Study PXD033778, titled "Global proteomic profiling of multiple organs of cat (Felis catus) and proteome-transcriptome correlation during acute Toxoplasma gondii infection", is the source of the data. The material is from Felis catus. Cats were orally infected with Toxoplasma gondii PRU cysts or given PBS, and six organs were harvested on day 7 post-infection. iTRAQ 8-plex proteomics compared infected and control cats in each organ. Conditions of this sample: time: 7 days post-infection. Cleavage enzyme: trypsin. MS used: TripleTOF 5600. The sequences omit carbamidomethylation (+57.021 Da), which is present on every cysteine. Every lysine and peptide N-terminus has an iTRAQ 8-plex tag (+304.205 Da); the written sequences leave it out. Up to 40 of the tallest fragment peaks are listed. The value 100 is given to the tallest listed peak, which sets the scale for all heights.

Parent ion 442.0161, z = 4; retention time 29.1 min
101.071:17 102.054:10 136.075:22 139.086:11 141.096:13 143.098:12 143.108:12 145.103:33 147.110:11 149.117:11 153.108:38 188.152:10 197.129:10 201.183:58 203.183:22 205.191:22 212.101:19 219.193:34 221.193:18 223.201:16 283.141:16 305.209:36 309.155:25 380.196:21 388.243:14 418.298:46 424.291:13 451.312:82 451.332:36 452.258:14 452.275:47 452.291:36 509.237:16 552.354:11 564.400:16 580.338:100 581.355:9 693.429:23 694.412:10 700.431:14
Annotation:
* 451.31 = y(1) +K
* 564.40 = y(2) +L
* 452.28 = b(1) +F
* 580.34 = b(2) +Q
* 693.43 = b(3) +I
* 424.29 = a(1)
* 552.35 = a(2)
* 283.14 = int. PNA
* 309.16 = int. PPN
* 509.24 = int. PPNAE
* 101.07 = Imm-Q
* 102.05 = Imm-E
* 305.21 = whole tag
Best hit: FQIPPNAELK 99%
Formula: C68[13C]14H133N19[15N]2O21
Error: -2.4 ppm
Backbone bonds with an ion: 5 of 9
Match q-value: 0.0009
From protein: peptidylprolyl isomerase (FKBP4, A0ABI7Z705)
Taxon: Felis catus